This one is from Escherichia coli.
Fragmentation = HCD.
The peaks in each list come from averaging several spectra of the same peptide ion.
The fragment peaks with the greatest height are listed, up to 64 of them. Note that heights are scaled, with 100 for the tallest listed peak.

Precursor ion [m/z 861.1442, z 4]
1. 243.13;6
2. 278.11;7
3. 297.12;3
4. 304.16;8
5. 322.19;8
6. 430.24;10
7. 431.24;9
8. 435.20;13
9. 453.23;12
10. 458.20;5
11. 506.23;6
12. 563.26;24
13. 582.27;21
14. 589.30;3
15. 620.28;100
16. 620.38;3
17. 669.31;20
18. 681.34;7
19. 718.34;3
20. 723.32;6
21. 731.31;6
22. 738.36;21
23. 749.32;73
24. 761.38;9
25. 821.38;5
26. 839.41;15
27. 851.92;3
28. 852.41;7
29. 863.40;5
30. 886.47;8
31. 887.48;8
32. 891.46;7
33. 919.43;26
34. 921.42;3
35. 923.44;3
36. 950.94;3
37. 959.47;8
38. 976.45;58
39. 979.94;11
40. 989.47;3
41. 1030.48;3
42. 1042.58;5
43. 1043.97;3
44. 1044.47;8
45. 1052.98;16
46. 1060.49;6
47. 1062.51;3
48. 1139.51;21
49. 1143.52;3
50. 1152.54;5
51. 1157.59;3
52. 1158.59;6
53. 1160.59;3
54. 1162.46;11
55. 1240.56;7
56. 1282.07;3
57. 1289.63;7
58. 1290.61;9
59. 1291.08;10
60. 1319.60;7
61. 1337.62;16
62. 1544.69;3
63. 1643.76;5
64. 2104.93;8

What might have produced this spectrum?
FDVYTEC[Carbamidomethyl]RTLC[Carbamidomethyl]VVQEGFPTYGGLEGGAMER (prob. 99%)

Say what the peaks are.
int. LE (243.13) | int. YGG (278.11) | y2 (304.16) | y3 (435.20) | y4 (506.23) | y5 (563.26) | int. PTYGGL (589.30) | y6 (620.28) | y13²⁺ (669.31) | b11²⁺ (723.32) | y7-H2O (731.31) | y7 (749.32) | y9 (919.43) | b15²⁺ (950.94) | y10 (976.45) | b17-H2O²⁺ (1043.97) | b17-NH3²⁺ (1044.47) | b17²⁺ (1052.98) | y28³⁺ (1060.49) | y11 (1139.51) | b19-NH3²⁺ (1143.52) | y12 (1240.56) | b22-NH3²⁺ (1282.07) | y13-H2O (1319.60) | y13 (1337.62) | b12 (1544.69) | b13 (1643.76) | b17 (2104.93)